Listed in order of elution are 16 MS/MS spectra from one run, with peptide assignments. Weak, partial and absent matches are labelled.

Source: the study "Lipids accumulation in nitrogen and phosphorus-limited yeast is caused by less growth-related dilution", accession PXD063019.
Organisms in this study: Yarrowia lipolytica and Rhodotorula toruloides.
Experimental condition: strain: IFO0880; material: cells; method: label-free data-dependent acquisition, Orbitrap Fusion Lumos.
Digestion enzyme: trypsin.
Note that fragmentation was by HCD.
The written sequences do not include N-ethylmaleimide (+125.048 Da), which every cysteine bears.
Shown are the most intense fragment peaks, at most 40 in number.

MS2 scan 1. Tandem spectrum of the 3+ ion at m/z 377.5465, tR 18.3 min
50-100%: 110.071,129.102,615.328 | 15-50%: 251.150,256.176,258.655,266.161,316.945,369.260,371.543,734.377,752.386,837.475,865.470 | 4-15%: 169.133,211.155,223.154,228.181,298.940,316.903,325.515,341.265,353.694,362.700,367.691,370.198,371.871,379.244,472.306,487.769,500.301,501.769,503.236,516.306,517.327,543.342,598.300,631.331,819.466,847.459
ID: unidentified

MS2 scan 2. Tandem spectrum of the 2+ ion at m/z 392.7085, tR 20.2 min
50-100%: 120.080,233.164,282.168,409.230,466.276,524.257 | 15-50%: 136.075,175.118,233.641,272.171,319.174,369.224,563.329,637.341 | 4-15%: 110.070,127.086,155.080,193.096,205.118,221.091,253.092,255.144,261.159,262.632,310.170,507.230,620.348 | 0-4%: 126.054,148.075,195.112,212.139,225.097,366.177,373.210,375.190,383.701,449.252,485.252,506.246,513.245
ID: YGPPPPR isolated at M+1
Reliability: 0.90
Explained intensity: 39%
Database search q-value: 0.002
Annotated peaks: 175.118 (y(1) +R); 272.171 (y(2) +P); 369.224 (y(3) +P); 466.276 (y(4) +P); 233.641 (y(4)^2+); 563.329 (y(5) +P); 282.168 (y(5)^2+); 620.348 (y(6) +G); 221.091 (b(2) +YG); 255.144 (y(2)-NH3); 449.252 (y(4)-NH3); 193.096 (a(2)); 383.701 (p-NH3^2+); 136.075 (imm(Y))

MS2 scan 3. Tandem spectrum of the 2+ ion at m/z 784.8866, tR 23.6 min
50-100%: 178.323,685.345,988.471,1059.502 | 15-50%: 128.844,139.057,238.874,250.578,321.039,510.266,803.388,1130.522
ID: GAAPAAAAGGAAAGGAAEEK
Reliability: 0.90
Explained intensity: 58%
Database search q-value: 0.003
Annotated peaks: 803.388 (y(9)); 988.471 (y(12) +GGA); 1059.502 (y(13) +A); 1130.522 (y(14) +A); 685.345 (y(17)^2+ +PAA); 510.266 (b(7))

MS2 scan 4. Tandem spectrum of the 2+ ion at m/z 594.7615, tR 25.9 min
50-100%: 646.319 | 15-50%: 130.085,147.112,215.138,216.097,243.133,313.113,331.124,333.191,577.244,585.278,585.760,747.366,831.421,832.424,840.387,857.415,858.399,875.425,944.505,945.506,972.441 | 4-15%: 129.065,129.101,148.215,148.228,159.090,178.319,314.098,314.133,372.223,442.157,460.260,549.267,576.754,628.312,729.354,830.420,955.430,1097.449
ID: TNDQ[Ammonia-loss]TPSEWK
Reliability: 0.65
Annotated peaks: 147.112 (y(1) +K); 333.191 (y(2) +W); 549.267 (y(4) +SE); 646.319 (y(5) +P); 747.366 (y(6) +T); 858.399 (y(7) +Q[Ammonia-loss]); 216.097 (b(2) +TN); 331.124 (b(3) +D); 442.157 (b(4) +Q[Ammonia-loss]); 129.101 (y(1)-H2O); 130.085 (y(1)-NH3); 628.312 (y(5)-H2O); 729.354 (y(6)-H2O); 840.387 (y(7)-H2O); 313.113 (b(3)-H2O); 314.098 (b(3)-NH3); 585.760 (p-H2O^2+); 314.133 (internal-PSE); 159.090 (imm(W))

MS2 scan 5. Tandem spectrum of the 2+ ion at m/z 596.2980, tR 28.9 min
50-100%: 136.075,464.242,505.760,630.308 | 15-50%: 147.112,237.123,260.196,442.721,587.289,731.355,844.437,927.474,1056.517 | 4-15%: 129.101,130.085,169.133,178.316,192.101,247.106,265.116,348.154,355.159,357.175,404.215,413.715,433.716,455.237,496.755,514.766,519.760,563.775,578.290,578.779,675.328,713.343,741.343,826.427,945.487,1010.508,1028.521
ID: YTT[Dehydrated]LTPEQEK
Reliability: 0.75
Competing matches: YTTLT[Dehydrated]PEQEK - 0.05
Same sequence; the site is what is uncertain.
Species: Rhodotorula toruloides
Annotated peaks (top candidate): 147.112 (y(1) +K); 404.215 (y(3) +QE); 630.308 (y(5) +PE); 731.355 (y(6) +T); 844.437 (y(7) +L); 927.474 (y(8) +T[Dehydrated]); 464.242 (y(8)^2+); 1028.521 (y(9) +T); 514.766 (y(9)^2+); 265.116 (b(2) +YT); 348.154 (b(3) +T[Dehydrated]); 129.101 (y(1)-H2O); 130.085 (y(1)-NH3); 713.343 (y(6)-H2O); 357.175 (y(6)-H2O^2+); 826.427 (y(7)-H2O); 413.715 (y(7)-H2O^2+); 455.237 (y(8)-H2O^2+); 1010.508 (y(9)-H2O); 505.760 (y(9)-H2O^2+); 247.106 (b(2)-H2O); 237.123 (a(2)); 587.289 (p-H2O^2+); 355.159 (internal-PEQ); 136.075 (imm(Y))

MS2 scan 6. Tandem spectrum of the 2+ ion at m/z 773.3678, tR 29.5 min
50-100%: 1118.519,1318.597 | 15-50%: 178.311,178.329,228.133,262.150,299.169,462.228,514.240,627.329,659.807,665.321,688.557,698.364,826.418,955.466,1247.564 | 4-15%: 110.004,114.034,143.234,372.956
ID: VQAEYEQAIHDSR
Reliability: 0.99
Explained intensity: 72%
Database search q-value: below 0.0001
Annotated peaks: 262.150 (y(2) +SR); 514.240 (y(4) +HD); 627.329 (y(5) +I); 698.364 (y(6) +A); 826.418 (y(7) +Q); 955.466 (y(8) +E); 1118.519 (y(9) +Y); 1247.564 (y(10) +E); 1318.597 (y(11) +A); 659.807 (y(11)^2+); 228.133 (b(2) +VQ); 299.169 (b(3) +A)

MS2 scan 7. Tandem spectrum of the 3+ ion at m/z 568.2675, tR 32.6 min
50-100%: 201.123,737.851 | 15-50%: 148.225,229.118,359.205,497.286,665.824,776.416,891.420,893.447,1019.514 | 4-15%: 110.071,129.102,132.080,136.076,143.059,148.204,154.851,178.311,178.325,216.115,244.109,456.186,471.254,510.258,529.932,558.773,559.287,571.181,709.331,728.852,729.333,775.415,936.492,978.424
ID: DLGSSSHPSSHNPPQR
Reliability: 0.90
Explained intensity: 56%
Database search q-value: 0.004
Annotated peaks: 497.286 (y(4)); 1019.514 (y(9)); 510.258 (y(9)^2+); 665.824 (y(12)^2+ +SSH); 709.331 (y(13)^2+ +S); 737.851 (y(14)^2+ +G); 529.932 (y(15)^3+ +L); 229.118 (b(2) +DL); 728.852 (y(14)-H2O^2+); 729.333 (y(14)-NH3^2+); 201.123 (a(2)); 110.071 (imm(H))

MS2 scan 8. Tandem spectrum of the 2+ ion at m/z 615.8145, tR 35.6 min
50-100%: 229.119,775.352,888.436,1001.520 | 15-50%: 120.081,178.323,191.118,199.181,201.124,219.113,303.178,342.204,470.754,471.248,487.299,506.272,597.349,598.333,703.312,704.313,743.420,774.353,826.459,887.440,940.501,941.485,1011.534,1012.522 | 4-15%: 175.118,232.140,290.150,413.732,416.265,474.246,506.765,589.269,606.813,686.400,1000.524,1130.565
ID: FAAN[Ammonia-loss]TGAQAIAGR
Reliability: 0.75
Annotated peaks: 175.118 (y(1) +R); 232.140 (y(2) +G); 303.178 (y(3) +A); 416.265 (y(4) +I); 487.299 (y(5) +A); 686.400 (y(7) +AQ); 743.420 (y(8) +G); 941.485 (y(10) +N[Ammonia-loss]T); 471.248 (y(10)^2+); 1012.522 (y(11) +A); 506.765 (y(11)^2+); 219.113 (b(2) +FA); 290.150 (b(3) +A); 598.333 (y(6)-NH3); 826.459 (y(9)-H2O); 413.732 (y(9)-H2O^2+); 191.118 (a(2)); 606.813 (p-H2O^2+); 120.081 (imm(F))

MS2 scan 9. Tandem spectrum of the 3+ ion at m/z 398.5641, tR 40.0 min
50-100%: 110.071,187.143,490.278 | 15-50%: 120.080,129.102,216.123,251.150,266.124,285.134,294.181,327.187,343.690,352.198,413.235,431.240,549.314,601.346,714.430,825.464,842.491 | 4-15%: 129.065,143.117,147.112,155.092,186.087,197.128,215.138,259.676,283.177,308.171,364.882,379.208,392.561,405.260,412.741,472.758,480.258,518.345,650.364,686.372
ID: TLHQLGIHFK
Reliability: 0.99
Explained intensity: 82%
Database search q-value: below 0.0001
Annotated peaks: 147.112 (y(1) +K); 294.181 (y(2) +F); 431.240 (y(3) +H); 216.123 (y(3)^2+); 601.346 (y(5) +GI); 714.430 (y(6) +L); 842.491 (y(7) +Q); 490.278 (y(8)^2+ +H); 327.187 (y(8)^3+); 364.882 (y(9)^3+ +L); 215.138 (b(2) +TL); 352.198 (b(3) +H); 480.258 (b(4) +Q); 650.364 (b(6) +LG); 129.102 (y(1)-H2O); 825.464 (y(7)-NH3); 413.235 (y(7)-NH3^2+); 197.128 (b(2)-H2O); 187.143 (a(2)); 392.561 (p-H2O^3+); 251.150 (internal-LH); 266.124 (internal-HQ); 285.134 (internal-HF); 308.171 (internal-GIH); 379.208 (internal-LHQ); 110.071 (imm(H)); 120.080 (imm(F))

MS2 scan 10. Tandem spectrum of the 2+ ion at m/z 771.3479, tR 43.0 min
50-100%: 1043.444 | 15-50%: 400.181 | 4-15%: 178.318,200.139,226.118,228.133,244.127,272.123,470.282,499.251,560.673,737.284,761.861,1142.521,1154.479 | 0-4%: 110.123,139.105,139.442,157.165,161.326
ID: N[Deamidated]GVQVPGQEGEACK
Reliability: 0.55
Annotated peaks: 1043.444 (y(9)); 1142.521 (y(10) +V); 272.123 (b(3) +N[Deamidated]GV); 400.181 (b(4) +Q); 499.251 (b(5) +V); 244.127 (a(3)); 200.139 (internal-VQ-CO); 228.133 (internal-VQ)

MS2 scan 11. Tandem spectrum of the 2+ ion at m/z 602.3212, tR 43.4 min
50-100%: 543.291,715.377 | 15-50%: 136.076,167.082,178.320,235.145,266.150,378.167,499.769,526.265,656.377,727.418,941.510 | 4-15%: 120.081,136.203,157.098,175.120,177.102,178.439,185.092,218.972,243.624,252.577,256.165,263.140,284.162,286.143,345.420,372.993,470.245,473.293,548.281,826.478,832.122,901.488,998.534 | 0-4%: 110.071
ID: YVDVAIPANNK
Reliability: 0.99
Explained intensity: 50%
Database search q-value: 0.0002
Species: Rhodotorula toruloides
Annotated peaks: 543.291 (y(5)); 656.377 (y(6) +I); 727.418 (y(7) +A); 826.478 (y(8) +V); 941.510 (y(9) +D); 263.140 (b(2) +YV); 378.167 (b(3) +D); 548.281 (b(5) +VA); 526.265 (y(5)-NH3); 235.145 (a(2)); 286.143 (internal-DVA); 136.076 (imm(Y))

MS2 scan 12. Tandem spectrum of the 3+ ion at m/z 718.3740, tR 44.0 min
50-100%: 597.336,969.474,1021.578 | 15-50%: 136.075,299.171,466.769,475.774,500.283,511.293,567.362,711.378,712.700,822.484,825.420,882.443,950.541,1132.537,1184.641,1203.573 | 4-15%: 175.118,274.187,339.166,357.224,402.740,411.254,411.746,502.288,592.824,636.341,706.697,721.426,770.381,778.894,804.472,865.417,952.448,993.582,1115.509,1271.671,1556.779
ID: SIRPLPGTQAYSGNNPPEVR
Reliability: 0.99
Explained intensity: 96%
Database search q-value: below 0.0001
Annotated peaks: 175.118 (y(1) +R); 274.187 (y(2) +V); 500.283 (y(4) +PE); 597.336 (y(5) +P); 299.171 (y(5)^2+); 711.378 (y(6) +N); 825.420 (y(7) +N); 882.443 (y(8) +G); 969.474 (y(9) +S); 1132.537 (y(10) +Y); 1203.573 (y(11) +A); 357.224 (b(3) +SIR); 567.362 (b(5) +PL); 822.484 (b(8) +PGT); 411.746 (b(8)^2+); 950.541 (b(9) +Q); 475.774 (b(9)^2+); 1021.578 (b(10) +A); 511.293 (b(10)^2+); 1184.641 (b(11) +Y); 592.824 (b(11)^2+); 1271.671 (b(12) +S); 636.341 (b(12)^2+); 1556.779 (b(15) +GNN); 778.894 (b(15)^2+); 865.417 (y(8)-NH3); 952.448 (y(9)-NH3); 1115.509 (y(10)-NH3); 804.472 (b(8)-H2O); 402.740 (b(8)-H2O^2+); 466.769 (b(9)-H2O^2+); 502.288 (b(10)-H2O^2+); 770.381 (b(15)-NH3^2+); 993.582 (a(10)); 712.700 (p-NH3^3+); 136.075 (imm(Y))

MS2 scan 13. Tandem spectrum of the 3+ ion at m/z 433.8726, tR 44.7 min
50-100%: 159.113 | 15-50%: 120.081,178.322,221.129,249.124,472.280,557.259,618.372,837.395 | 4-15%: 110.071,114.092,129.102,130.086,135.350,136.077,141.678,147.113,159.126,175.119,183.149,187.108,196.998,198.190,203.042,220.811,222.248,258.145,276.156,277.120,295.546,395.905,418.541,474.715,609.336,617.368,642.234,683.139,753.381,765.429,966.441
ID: SVFECHPVEK
Reliability: 0.99
Explained intensity: 66%
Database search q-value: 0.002
Annotated peaks: 147.113 (y(1) +K); 276.156 (y(2) +E); 472.280 (y(4) +PV); 609.336 (y(5) +H); 837.395 (y(6) +C); 966.441 (y(7) +E); 557.259 (y(8)^2+ +F); 187.108 (b(2) +SV); 129.102 (y(1)-H2O); 130.086 (y(1)-NH3); 258.145 (y(2)-H2O); 474.715 (y(7)-H2O^2+); 159.113 (a(2)); 249.124 (internal-FE-CO); 277.120 (internal-FE); 642.234 (internal-FECH); 110.071 (imm(H)); 120.081 (imm(F))

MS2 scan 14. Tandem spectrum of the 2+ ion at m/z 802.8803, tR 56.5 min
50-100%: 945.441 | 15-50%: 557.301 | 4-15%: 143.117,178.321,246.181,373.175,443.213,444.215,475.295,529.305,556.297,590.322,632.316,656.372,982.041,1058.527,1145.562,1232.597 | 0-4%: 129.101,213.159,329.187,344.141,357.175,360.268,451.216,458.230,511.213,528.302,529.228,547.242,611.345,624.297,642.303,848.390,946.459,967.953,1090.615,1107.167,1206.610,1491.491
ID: GLDSSSIPSEPWSSR
Reliability: 0.90
Explained intensity: 52%
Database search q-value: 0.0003
Annotated peaks: 632.316 (y(5)); 848.390 (y(7) +SE); 945.441 (y(8) +P); 1058.527 (y(9) +I); 1145.562 (y(10) +S); 1232.597 (y(11) +S); 373.175 (b(4)); 547.242 (b(6) +SS); 529.228 (b(6)-H2O); 642.303 (b(7)-H2O); 143.117 (a(2))

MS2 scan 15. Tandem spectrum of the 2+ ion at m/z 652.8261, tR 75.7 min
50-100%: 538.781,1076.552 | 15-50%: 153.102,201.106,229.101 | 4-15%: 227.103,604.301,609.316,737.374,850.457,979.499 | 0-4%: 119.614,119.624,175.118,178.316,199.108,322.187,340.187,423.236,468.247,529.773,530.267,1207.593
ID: PMPEIQWTFR
Reliability: 0.99
Explained intensity: 92%
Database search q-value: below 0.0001
Annotated peaks: 175.118 (y(1) +R); 322.187 (y(2) +F); 423.236 (y(3) +T); 609.316 (y(4) +W); 737.374 (y(5) +Q); 850.457 (y(6) +I); 979.499 (y(7) +E); 1076.552 (y(8) +P); 538.781 (y(8)^2+); 1207.593 (y(9) +M); 604.301 (y(9)^2+); 229.101 (b(2) +PM); 529.773 (y(8)-H2O^2+); 530.267 (y(8)-NH3^2+); 201.106 (a(2)); 199.108 (internal-PE-CO); 227.103 (internal-PE); 340.187 (internal-PEI); 468.247 (internal-PEIQ)

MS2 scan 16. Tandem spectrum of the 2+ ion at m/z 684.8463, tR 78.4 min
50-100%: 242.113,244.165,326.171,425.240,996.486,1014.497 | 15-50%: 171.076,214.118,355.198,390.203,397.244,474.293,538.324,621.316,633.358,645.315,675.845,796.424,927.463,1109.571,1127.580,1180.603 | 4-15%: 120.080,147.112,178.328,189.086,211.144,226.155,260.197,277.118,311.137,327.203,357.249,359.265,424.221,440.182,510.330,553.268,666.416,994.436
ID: STAIS[Dehydrated]MYFELPK
Reliability: 0.55
Competing matches: ST[Dehydrated]AISMYFELPK - 0.10; S[Dehydrated]TAISMYFELPK - 0.05
Same sequence; the site is what is uncertain.
Annotated peaks (top candidate): 147.112 (y(1) +K); 244.165 (y(2) +P); 357.249 (y(3) +L); 633.358 (y(5) +FE); 796.424 (y(6) +Y); 927.463 (y(7) +M); 996.486 (y(8) +S[Dehydrated]); 1109.571 (y(9) +I); 1180.603 (y(10) +A); 189.086 (b(2) +ST); 226.155 (y(2)-H2O); 390.203 (y(6)-NH3^2+); 171.076 (b(2)-H2O); 242.113 (b(3)-H2O); 355.198 (b(4)-H2O); 424.221 (b(5)-H2O); 994.436 (b(9)-H2O); 675.845 (p-H2O^2+); 211.144 (internal-LP); 277.118 (internal-FE); 311.137 (internal-YF); 440.182 (internal-YFE); 553.268 (internal-YFEL); 120.080 (imm(F))